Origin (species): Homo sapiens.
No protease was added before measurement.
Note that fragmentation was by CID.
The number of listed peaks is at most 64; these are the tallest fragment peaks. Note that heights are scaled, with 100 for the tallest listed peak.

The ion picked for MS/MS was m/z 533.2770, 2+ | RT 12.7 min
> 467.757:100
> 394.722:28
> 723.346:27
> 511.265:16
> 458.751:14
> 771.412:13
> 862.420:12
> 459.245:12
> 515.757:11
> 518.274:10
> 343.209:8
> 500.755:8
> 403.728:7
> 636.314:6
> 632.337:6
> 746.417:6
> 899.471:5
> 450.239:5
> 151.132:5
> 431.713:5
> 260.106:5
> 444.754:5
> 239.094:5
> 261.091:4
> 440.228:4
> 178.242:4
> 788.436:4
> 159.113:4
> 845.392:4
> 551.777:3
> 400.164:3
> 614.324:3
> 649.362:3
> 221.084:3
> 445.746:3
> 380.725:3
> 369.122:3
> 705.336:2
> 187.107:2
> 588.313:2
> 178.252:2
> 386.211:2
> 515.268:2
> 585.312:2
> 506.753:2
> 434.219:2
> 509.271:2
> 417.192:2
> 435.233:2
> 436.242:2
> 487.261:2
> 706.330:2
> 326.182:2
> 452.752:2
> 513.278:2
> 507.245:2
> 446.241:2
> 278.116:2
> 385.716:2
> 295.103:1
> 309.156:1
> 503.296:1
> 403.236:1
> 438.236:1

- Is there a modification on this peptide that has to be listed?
  None to report.

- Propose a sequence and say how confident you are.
  * SVRSTTRQM, 0.99

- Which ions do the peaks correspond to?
  159.113 is a2; 187.107 is b2; 260.106 is y2-18; 261.091 is y2-17; 278.116 is y2; 326.182 is b3-17; 343.209 is b3; 385.716 is b7-18^2; 386.211 is b7-17^2; 394.722 is b7^2; 417.192 is y3-17; 431.713 is y7-17^2; 434.219 is y3; 440.228 is y7^2; 450.239 is b8-17^2; 458.751 is b8^2; 487.261 is internal TTRQ; 513.278 is b5-18; 614.324 is b6-18; 632.337 is b6; 636.314 is y5; 705.336 is y6-18; 723.346 is y6; 771.412 is b7-17; 788.436 is b7; 862.420 is y7-17; 899.471 is b8-17

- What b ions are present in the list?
  b2, b3, b6, b7 and b8.